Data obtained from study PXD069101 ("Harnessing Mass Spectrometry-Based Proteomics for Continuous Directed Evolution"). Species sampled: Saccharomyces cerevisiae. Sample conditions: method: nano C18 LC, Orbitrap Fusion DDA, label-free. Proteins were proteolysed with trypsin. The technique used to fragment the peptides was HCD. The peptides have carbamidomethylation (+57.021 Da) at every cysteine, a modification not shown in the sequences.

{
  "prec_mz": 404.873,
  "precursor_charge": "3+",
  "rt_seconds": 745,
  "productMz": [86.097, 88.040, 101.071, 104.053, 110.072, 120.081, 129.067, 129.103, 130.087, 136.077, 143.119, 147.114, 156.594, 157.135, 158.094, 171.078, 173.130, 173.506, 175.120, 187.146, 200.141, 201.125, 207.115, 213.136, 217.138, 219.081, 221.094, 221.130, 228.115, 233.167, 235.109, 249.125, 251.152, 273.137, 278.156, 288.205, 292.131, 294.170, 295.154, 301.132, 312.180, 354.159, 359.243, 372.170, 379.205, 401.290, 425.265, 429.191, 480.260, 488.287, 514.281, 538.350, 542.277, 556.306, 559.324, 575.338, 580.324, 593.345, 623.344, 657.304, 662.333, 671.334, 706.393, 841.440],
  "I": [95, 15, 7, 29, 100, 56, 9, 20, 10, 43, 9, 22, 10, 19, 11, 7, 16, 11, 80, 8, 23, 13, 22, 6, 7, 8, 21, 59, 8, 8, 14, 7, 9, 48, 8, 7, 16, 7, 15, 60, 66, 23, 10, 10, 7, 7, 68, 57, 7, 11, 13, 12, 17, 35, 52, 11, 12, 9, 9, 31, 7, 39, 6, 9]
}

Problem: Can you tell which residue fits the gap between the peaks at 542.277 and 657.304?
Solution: For a gap of 115.027, the match is aspartate (D), with residue mass 115.027.

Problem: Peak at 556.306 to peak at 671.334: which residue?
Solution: The gap amounts to 115.028; the matching residue is aspartate (D) at residue mass 115.027.

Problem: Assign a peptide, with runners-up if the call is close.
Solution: HYAGIDMLHR (prob. 0.99)

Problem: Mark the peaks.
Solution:
y1 175.120
y2 312.180
y2++ 156.594
y3 425.265
y3++ 213.136
y4 556.306
y5 671.334
y7 841.440
b2 301.132
b3 372.170
b4 429.191
b5 542.277
b6 657.304
y1-NH3 158.094
y2-H2O 294.170
y2-NH3 295.154
b3-H2O 354.159
a2 273.137
a5 514.281
internal-AG-CO 101.071
internal-AG 129.067
internal-YA-CO 207.115
internal-YA 235.109
internal-LH 251.152
internal-YAG 292.131
imm L/I 86.097
imm D 88.040
imm M 104.053
imm H 110.072
imm Y 136.077